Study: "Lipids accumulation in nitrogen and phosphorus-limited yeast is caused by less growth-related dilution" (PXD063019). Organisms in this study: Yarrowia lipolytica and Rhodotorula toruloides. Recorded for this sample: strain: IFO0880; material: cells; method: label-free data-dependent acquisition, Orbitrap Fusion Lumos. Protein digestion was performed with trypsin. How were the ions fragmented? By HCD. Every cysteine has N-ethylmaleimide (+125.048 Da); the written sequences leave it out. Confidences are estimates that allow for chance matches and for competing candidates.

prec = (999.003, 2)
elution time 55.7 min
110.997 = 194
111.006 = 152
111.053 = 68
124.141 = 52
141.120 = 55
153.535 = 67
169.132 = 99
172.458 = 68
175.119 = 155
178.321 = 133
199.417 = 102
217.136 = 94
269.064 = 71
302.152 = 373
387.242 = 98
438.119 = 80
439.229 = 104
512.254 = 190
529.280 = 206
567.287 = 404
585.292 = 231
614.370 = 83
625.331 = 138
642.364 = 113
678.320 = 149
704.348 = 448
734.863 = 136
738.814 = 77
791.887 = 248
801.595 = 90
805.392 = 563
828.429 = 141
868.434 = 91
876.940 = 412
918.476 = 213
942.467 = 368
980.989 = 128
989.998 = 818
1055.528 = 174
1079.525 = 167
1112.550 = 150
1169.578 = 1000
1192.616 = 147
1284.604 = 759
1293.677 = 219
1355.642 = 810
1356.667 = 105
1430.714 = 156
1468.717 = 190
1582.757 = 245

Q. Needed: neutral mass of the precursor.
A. The m/z less the proton mass (1.00728), all multiplied by 2, is 1995.991 Da.

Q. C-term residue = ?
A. That is arginine (R).

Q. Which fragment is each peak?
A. 1169.58 y11 | 990.00 precursor-H2O++ | 1355.64 y13 | 1284.60 y12 | 805.39 y7 | 704.35 y6 | 876.94 y17++ | 567.29 y5 | 302.15 b3 | 942.47 b10 | 791.89 y15++ | 1582.76 y15 | 585.29 y11++ | 1293.68 b13 | 918.48 y8 | 529.28 b5 | 512.25 b5-NH3 | 1468.72 y14 | 1055.53 y9 | 1079.53 b11 | 1430.71 b14 | 175.12 y1 | 1112.55 y10 | 678.32 y13++ | 1192.62 b12 | 828.43 b8 | 625.33 b6-NH3 | 734.86 y14++ | 642.36 b6 | 439.23 y3 | 217.14 a2 | 614.37 a6

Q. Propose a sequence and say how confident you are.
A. IMGLNLADGGHLTHGAYTR
Estimated confidence: 0.99

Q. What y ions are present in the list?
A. y1, y3, y5, y6, y7, y8, y9, y10, y11, y12, y13, y14, y15 and y17.

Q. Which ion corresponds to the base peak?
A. It is y11 at m/z 1169.578: the last 11 residues (GGHLTHGAYTR), charge 1+.

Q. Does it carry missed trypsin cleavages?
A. Count: 0.

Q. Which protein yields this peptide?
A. glycine hydroxymethyltransferase (FGENESH: predicted gene_10.321, A0A0K3CKY5, Rhodotorula toruloides), residues 130 to 148.